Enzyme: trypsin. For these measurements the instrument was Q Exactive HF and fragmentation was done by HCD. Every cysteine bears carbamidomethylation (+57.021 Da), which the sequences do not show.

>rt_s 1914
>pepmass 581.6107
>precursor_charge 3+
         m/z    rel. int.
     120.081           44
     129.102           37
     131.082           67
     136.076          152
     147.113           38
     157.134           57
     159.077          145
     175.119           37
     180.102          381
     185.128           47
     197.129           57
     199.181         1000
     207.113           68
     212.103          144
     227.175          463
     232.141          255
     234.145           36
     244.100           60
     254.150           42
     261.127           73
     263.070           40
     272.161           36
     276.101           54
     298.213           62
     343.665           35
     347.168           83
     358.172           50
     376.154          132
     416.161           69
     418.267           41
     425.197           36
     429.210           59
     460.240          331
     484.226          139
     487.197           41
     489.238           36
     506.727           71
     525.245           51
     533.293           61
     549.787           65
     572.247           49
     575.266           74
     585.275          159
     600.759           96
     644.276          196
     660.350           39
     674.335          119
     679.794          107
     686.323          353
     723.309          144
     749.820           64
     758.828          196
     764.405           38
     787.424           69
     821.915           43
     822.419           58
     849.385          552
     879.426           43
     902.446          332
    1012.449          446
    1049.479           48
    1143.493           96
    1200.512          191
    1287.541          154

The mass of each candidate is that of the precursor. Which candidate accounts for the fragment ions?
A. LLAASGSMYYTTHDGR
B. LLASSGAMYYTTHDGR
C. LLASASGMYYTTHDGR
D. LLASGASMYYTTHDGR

Chosen: C (LLASASGMYYTTHDGR). Matched b and y ions by option: 19 for A, 18 for B, 22 for C and 18 for D.

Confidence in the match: 0.99
Identified fragments:
* 199.181 = a2
* 849.385 = y7
* 227.175 = b2
* 1012.449 = y8
* 686.323 = y6
* 232.141 = y2
* 644.276 = y11^2
* 758.828 = y14^2
* 1200.512 = y10
* 585.275 = y5
* 1287.541 = y11
* 136.076 = immonium Y
* 159.077 = internal AS
* 723.309 = y13^2
* 484.226 = y4
* 679.794 = y12^2
* 600.759 = y10^2
* 1143.493 = y9
* 347.168 = y3
* 506.727 = y8^2
* 131.082 = internal AS-28
* 749.820 = y14-18^2
* 298.213 = b3
* 157.134 = internal LA-28
* 276.101 = internal SGM
* 572.247 = y9^2
* 185.128 = internal LA
* 254.150 = internal LAS-18
* 175.119 = y1
* 425.197 = y7^2
* 272.161 = internal LAS
* 343.665 = y6^2
Probably mixed in: LM[Oxidation]DIVDPTDK (2+, m/z 581.79): y1 147.113, b2 261.127, b3 376.154, y4 460.240, b4 489.238, y5 575.266, y6 674.335, y7 787.424, y8 902.446, y9 1049.479